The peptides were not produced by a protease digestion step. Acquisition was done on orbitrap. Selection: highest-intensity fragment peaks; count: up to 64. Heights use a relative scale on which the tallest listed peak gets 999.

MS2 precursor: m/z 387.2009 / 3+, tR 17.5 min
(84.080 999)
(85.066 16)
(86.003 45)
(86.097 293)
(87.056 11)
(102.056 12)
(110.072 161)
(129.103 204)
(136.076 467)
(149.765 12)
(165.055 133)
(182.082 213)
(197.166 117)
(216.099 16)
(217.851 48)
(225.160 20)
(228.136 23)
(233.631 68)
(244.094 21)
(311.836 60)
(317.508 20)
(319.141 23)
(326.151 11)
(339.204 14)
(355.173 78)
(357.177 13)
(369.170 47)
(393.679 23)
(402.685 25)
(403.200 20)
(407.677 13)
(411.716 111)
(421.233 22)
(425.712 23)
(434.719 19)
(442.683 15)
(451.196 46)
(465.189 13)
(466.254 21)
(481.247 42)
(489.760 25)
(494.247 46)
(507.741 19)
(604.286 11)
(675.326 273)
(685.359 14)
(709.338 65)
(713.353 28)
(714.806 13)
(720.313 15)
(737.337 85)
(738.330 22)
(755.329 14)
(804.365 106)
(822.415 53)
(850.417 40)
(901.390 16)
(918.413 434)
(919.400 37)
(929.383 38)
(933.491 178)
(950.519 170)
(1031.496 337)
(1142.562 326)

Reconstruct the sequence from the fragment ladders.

From precursor m/z 387.2009 and charge 3+, the neutral mass comes to 1158.581 Da.

y fragments, read from the C-terminus, starting with one water and one proton (19.018):
y1 182.082: +163.064 = Y
y2 319.141: +137.059 = H
y4 604.286: +285.145 = tentatively E + R, or V + W, order unknown
y5 675.326: +71.040 = A
y6 804.365: +129.039 = E
y7 918.413: +114.048 = N
y8 1031.496: +113.083 = L/I
From the end of the y ladder to the whole peptide (MH+): 128.09 = K

The steps fix KLNEA[285.145]HY, where a mass stands for residues that they leave open. L stands for leucine or isoleucine, which have the same mass.

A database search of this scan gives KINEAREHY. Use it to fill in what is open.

- RE: calculated 285.144, observed 285.145
Calculated mass 1158.578 Da; observed 1158.581 Da.

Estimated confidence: 99%
Fragment ions:
182.082 → y1
319.141 → y2
604.286 → y4
675.326 → y5
804.365 → y6
402.685 → y6(2+)
918.413 → y7
1031.496 → y8
421.233 → b7(2+)
489.760 → b8(2+)
393.679 → y6-H2O(2+)
901.390 → y7-NH3
451.196 → y7-NH3(2+)
507.741 → y8-NH3(2+)
225.160 → b2-NH3
339.204 → b3-NH3
481.247 → b8-NH3(2+)
216.099 → int. NE-CO
228.136 → int. IN
244.094 → int. NE
357.177 → int. INE
494.247 → int. AREH
84.080 → imm. K-NH3
86.097 → imm. L/I
87.056 → imm. N
102.056 → imm. E
110.072 → imm. H
136.076 → imm. Y